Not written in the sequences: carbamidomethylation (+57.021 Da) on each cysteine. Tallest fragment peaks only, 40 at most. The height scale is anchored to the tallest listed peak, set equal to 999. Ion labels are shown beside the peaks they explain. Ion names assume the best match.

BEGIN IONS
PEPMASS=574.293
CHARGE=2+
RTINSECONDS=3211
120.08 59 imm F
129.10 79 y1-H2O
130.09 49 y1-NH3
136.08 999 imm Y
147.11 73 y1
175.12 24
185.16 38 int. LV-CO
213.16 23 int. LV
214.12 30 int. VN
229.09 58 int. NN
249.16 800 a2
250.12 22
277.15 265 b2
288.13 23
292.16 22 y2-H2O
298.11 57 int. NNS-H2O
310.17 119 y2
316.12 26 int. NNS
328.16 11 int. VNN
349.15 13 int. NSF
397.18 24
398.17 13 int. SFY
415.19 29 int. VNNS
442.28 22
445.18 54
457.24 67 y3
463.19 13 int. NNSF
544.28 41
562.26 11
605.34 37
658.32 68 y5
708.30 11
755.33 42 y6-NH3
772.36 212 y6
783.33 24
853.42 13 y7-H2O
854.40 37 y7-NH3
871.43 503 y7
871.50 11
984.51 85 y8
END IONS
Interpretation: YLVNNSFYK (very strong, 99%)
Elemental formula: C55H78N12O15 | Share of listed intensity explained: 93% | Bond coverage: 7 of 8 | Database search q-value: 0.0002 | Protein: Dolichyl-diphosphooligosaccharide--protein glycosyltransferase subunit STT3 (STT3, P39007) | Position in protein: 57-65 | Taxon: Saccharomyces cerevisiae | Measured neutral mass: 1146.571 Da

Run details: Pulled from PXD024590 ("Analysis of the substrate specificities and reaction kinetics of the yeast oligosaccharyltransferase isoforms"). Species of origin: Saccharomyces cerevisiae. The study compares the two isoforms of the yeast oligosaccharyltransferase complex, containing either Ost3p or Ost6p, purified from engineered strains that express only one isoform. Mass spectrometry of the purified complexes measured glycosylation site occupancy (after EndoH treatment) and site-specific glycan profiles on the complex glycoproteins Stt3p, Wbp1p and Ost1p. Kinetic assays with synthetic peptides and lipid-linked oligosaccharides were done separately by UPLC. Digestion was done with trypsin. Peptides were fragmented with HCD and the spectra were recorded on Q Exactive.